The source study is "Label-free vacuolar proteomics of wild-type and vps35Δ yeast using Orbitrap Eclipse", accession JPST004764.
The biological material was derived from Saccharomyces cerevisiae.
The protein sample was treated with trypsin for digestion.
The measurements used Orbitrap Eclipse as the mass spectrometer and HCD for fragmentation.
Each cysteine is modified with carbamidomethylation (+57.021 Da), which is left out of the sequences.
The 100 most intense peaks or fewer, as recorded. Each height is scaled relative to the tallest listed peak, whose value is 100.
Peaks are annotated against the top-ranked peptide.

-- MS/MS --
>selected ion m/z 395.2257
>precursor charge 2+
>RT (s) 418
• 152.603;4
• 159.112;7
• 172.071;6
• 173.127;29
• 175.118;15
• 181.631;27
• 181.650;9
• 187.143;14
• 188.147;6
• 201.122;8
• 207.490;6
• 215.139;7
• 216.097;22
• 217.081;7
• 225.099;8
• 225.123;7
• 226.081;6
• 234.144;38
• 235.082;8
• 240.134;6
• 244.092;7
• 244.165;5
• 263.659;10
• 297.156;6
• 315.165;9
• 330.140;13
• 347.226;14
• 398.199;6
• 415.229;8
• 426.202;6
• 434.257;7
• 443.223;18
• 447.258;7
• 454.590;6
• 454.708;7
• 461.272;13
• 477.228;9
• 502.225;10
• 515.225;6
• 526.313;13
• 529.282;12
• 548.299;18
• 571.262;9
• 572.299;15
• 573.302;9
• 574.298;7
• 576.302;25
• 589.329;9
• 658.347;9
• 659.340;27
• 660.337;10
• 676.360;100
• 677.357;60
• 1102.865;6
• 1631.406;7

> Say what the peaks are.
234.144 → y2
347.226 → y3
461.272 → y4
589.329 → y5
676.360 → y6
201.122 → b2
443.223 → b4
572.299 → y5-17
658.347 → y6-18
659.340 → y6-17
173.127 → a2
415.229 → a4
216.097 → int SQ
297.156 → int NLS-18
315.165 → int NLS
330.140 → int SQN
573.302 → y5-17 M+1
677.357 → y6 M+1

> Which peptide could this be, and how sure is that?
ISQNLSK - very high, 99%

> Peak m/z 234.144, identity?
m/z 234.144, ion y2, the last 2 residues (SK), charge 1+.

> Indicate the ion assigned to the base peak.
What appears at m/z 676.360 is y6, namely the last 6 residues (SQNLSK), charge 1+.

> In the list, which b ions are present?
b2 and b4.